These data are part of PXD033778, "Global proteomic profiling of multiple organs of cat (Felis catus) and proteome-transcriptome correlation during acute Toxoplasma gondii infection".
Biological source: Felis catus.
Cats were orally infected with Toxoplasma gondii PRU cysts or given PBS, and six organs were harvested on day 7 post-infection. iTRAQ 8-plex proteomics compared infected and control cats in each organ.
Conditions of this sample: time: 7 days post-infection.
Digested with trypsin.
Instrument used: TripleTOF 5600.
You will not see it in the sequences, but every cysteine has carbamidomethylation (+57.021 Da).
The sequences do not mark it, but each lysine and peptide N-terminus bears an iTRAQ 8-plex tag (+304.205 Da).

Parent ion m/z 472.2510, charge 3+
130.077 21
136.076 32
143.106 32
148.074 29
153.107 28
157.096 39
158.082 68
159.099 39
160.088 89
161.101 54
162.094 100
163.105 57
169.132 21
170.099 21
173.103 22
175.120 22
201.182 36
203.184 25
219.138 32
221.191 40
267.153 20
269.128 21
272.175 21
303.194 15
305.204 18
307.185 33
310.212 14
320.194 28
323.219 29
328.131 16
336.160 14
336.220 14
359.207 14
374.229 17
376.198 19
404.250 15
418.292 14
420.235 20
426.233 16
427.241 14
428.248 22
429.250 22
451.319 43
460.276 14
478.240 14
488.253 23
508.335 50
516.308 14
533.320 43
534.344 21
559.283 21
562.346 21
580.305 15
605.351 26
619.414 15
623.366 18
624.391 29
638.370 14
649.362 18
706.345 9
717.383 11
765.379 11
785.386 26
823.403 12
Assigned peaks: 175.120 y1, 272.175 y2, 488.253 y4, 559.283 y5, 785.386 y7, 418.292 b1, 533.320 b2
Proposed sequence: LDPPEASEPR 90%
Calculated mass: 1413.7407 Da; Error: -6.7 ppm; Explained intensity: 10%; Bond coverage: 7 of 9; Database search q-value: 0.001; Protein match: Laminin subunit alpha 4 (LAMA4, A0ABI7VX17); Taxon: Felis catus; Order not shown by the fragments: P4-E5, S7-E8